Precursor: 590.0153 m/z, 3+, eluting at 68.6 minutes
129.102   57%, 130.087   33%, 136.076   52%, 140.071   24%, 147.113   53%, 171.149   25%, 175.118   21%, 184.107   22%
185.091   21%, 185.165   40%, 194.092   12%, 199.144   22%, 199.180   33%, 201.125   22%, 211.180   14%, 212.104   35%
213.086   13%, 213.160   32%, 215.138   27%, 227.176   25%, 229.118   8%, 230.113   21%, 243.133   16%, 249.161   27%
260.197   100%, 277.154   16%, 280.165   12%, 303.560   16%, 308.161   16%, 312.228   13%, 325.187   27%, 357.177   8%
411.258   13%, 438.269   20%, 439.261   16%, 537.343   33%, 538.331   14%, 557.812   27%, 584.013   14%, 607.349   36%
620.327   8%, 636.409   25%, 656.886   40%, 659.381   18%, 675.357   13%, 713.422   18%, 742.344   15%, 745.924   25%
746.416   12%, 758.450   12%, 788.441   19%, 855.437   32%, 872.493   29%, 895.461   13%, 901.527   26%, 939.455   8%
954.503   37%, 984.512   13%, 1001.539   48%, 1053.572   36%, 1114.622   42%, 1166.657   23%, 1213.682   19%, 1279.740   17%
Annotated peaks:
  260.197 y2
  129.102 y1-H2O
  147.113 y1
  1001.539 y8
  1114.622 y9
  656.886 y11²⁺
  185.165 int IV-CO
  607.349 y10²⁺
  212.104 b2-H2O
  537.343 b5-H2O
  130.087 y1-NH3
  199.180 int II-CO
  213.160 int IV
  872.493 y7
  325.187 b3-H2O
  557.812 y9²⁺
  215.138 int TI
  745.924 b13-H2O²⁺
  636.409 b6-H2O
  171.149 int VV-CO
  227.176 int II
  199.144 int VV
  201.125 int N(+0.98)L-CO
  230.113 b2
  438.269 b4-H2O
  1213.682 y10
  713.422 y12²⁺
  659.381 y5
  243.133 int LE
  584.013 parent-H2O³⁺
  984.512 y8-NH3
  213.086 b2-NH3
  312.228 int IVV
  746.416 b13-NH3²⁺
  758.450 y6
  229.118 int N(+0.98)L
  357.177 int LEN
Peptide matches:
1. QTIIVVLENVQRN(+0.98)LK (probable)
PTMs: deamidation on N13
Monoisotopic mass: 1767.0254 Da
Bonds covered: 11 of 14
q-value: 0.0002
Source protein: Apolipoprotein B-100 (APOB, P04114)
Organism: Homo sapiens
Residues whose order the peaks leave open: Q1-T2, Q11-N13

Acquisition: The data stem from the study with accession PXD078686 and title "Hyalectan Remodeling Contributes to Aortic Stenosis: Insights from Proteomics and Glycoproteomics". The sample material stems from Homo sapiens. Recorded for this sample: material: aortic valve leaflet; extract: 4 M guanidine hydrochloride extract (core matrisome), deglycosylated. Digested with trypsin. Tandem mass spectra were obtained on Q Exactive HF by means of HCD fragmentation.